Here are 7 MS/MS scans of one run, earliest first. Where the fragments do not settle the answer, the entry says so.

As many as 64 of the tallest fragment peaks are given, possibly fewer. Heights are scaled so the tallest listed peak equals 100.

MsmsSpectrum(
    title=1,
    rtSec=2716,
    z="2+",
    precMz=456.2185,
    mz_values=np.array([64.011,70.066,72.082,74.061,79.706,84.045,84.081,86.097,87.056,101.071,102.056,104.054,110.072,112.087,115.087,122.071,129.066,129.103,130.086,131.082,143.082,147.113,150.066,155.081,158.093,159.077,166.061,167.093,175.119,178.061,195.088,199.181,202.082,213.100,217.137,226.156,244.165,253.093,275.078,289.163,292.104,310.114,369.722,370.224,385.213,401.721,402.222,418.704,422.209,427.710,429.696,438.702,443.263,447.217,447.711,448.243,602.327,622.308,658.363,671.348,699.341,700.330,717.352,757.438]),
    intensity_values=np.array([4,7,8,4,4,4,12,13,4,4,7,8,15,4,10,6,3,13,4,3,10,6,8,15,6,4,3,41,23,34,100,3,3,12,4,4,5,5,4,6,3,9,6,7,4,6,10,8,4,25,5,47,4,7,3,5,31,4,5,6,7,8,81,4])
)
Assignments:
175.119  y1 +R
602.327  y5
717.352  y6 +N[Deamidated]
427.710  y7^2+ +H
195.088  b2 +GH
310.114  b3 +N[Deamidated]
158.093  y1-NH3
699.341  y6-H2O
700.330  y6-NH3
418.704  y7-H2O^2+
292.104  b3-H2O
167.093  a2
447.217  precursor-H2O^2+
447.711  precursor-NH3^2+
253.093  int HN[Deamidated]
84.045  immonium E-H2O
86.097  immonium L/I
101.071  immonium Q
102.056  immonium E
110.072  immonium H
112.087  immonium R-NH3
Match: GHN[Deamidated]GLQER, 95%
Intensity explained: 55%

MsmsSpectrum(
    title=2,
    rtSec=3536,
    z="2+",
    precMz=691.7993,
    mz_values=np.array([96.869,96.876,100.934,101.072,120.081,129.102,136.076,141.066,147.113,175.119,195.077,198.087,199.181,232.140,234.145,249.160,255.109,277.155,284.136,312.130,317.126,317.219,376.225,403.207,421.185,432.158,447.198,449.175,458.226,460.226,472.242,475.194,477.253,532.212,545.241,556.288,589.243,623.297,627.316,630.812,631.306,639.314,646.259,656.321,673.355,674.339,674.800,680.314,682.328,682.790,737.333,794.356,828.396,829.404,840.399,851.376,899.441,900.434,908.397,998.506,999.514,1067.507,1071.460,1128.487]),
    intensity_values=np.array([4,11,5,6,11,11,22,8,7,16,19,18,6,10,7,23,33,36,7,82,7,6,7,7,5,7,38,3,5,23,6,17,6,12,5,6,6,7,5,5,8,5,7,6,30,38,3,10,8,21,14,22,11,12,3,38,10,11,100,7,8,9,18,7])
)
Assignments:
175.119  y1 +R
232.140  y2 +G
403.207  y5 +GGG
460.226  y6 +G
680.314  y8 +GY
737.333  y9 +G
794.356  y10 +G
851.376  y11 +G
908.397  y12 +G
1071.460  y13 +Y
1128.487  y14 +G
141.066  b2 +[Delta:H(2)C(2)]-GG
198.087  b3 +G
255.109  b4 +G
312.130  b5 +G
475.194  b6 +Y
532.212  b7 +G
589.243  b8 +G
646.259  b9 +G
284.136  a5
447.198  a6
682.790  precursor-H2O^2+
136.076  immonium Y
Match: [Delta:H(2)C(2)]-GGGGGYGGGGGYGGGGGR, 90%
Intensity explained: 57%

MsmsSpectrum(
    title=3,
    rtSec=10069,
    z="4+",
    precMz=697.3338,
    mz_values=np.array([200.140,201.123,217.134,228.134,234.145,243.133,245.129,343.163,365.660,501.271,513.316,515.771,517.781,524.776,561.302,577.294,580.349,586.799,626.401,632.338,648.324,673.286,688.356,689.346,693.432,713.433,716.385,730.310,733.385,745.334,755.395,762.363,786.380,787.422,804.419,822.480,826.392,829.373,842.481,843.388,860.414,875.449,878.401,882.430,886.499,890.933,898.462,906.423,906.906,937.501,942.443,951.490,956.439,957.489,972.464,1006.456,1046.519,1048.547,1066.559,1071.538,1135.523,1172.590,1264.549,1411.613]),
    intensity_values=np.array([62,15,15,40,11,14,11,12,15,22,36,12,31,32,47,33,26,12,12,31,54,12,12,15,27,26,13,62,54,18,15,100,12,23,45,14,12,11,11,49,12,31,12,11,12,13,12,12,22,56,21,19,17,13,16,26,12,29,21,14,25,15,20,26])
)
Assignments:
234.145  y2 +SK
648.324  y6
762.363  y7 +N
875.449  y8 +I
688.356  y13^2+
890.933  y16^2+ +EEF
972.464  y17^2+ +Y
730.310  b6
365.660  b6^2+
843.388  b7 +L
1006.456  b8 +Y
1264.549  b10 +EE
1411.613  b11 +F
878.401  b14^2+ +KES
906.906  b15^2+ +G
956.439  b16^2+ +V
745.334  y7-NH3
957.489  y9-NH3
882.430  y16-NH3^2+
343.163  int NDL
Match: [Carbamidomethyl]-TREGNDLYEEFKESGVINADDLSK, 30%; TRE[Carbamidomethyl]GNDLYEEFKESGVINADDLSK, 15%; TREGND[Carbamidomethyl]LYEEFKESGVINADDLSK, 15%

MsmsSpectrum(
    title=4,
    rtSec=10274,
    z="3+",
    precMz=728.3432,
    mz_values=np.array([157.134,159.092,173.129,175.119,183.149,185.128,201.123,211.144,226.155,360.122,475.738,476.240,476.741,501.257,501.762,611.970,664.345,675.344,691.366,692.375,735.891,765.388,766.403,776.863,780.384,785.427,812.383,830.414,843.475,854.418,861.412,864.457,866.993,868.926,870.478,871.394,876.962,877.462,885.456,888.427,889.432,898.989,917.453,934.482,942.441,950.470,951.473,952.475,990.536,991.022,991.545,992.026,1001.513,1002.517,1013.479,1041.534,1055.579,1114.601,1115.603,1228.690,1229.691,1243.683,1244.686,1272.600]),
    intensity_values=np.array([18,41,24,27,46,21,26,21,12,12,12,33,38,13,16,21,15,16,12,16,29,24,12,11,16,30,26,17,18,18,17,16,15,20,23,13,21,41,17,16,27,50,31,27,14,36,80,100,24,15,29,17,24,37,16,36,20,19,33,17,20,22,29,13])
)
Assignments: none made
Match: not identified

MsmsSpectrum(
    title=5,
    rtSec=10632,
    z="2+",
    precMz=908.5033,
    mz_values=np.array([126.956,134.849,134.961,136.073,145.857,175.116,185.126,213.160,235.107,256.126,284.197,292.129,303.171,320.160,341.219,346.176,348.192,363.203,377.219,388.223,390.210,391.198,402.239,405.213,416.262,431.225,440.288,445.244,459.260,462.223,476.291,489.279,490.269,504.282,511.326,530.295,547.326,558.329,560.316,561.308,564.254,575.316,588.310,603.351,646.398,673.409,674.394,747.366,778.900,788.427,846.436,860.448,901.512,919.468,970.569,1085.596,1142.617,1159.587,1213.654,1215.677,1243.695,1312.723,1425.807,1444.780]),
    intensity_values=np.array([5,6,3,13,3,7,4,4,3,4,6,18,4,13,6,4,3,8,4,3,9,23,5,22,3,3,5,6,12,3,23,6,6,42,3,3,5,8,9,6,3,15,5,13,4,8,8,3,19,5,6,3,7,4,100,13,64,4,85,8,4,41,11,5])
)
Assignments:
175.116  y1 +R
390.210  y3 +NT
489.279  y4 +V
560.316  y5 +A
970.569  y9
1085.596  y10 +D
1142.617  y11 +G
1213.654  y12 +A
1312.723  y13 +V
1425.807  y14 +L
320.160  b3 +VGY
391.198  b4 +A
504.282  b5 +L
603.351  b6 +V
674.394  b7 +A
846.436  b9 +GD
363.203  a4
476.291  a5
213.160  int LV
235.107  int YA
284.197  int ALV
292.129  int GYA
341.219  int LVAG
348.192  int YAL
405.213  int GYAL
136.073  immonium Y
Match: VGYALVAGDPSILAVNTR, 99%
Intensity explained: 73%

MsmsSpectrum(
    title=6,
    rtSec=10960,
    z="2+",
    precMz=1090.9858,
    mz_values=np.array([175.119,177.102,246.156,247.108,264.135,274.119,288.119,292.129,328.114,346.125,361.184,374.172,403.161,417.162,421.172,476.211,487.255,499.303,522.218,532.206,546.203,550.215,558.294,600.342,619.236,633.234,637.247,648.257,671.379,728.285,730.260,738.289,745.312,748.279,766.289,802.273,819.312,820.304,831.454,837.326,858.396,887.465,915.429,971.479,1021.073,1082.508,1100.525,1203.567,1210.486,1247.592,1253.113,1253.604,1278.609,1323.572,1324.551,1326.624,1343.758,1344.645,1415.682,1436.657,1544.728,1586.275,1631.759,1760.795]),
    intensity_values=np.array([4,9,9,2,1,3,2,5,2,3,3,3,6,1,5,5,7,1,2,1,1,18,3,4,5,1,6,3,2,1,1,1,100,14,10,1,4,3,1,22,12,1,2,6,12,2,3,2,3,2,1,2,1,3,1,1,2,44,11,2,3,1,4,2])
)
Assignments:
175.119  y1 +R
246.156  y2 +A
361.184  y3 +D
476.211  y4 +D
648.257  y6 +GD
745.312  y7 +P
858.396  y8 +I
971.479  y9 +L
1100.525  y10 +E
1247.592  y11 +F
1344.645  y12 +P
1415.682  y13 +A
1544.728  y14 +E
1631.759  y15 +S
1760.795  y16 +E
292.129  b2 +[Carbamidomethyl]-FS
421.172  b3 +E
550.215  b4 +E
637.247  b5 +S
766.289  b6 +E
837.326  b7 +A
1210.486  b10 +PFE
1323.572  b11 +L
1436.657  b12 +I
728.285  y7-NH3
1082.508  y10-H2O
1326.624  y12-H2O
274.119  b2-H2O
403.161  b3-H2O
532.206  b4-H2O
619.236  b5-H2O
748.279  b6-H2O
819.312  b7-H2O
177.102  a1
264.135  a2
522.218  a4
288.119  int SEA
328.114  int SEE-H2O
346.125  int SEE
374.172  int PFE
417.162  int ESEA
487.255  int PFEL
600.342  int PFELI
Match: [Carbamidomethyl]-FSEESEAPFELIPGDDDAR, 65%

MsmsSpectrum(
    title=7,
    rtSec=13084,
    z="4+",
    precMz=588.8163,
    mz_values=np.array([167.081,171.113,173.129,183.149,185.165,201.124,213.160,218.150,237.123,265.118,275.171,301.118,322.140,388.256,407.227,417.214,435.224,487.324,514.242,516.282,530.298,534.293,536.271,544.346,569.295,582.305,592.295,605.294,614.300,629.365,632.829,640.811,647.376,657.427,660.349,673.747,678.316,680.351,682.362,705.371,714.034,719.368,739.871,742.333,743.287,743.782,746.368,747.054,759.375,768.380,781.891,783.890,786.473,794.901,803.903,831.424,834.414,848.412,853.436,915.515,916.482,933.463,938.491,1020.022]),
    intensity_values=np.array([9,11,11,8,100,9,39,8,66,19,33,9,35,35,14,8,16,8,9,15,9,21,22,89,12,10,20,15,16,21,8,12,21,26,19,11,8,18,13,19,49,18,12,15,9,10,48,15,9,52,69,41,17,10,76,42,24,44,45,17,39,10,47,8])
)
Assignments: none made
Match: no peptide assigned

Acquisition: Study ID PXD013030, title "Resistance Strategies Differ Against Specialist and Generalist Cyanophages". The sample: organism: Synechococcus; treatment: cyanophage infection. Enzymatic digestion was performed using trypsin. Instrument = Q Exactive; fragmentation = HCD.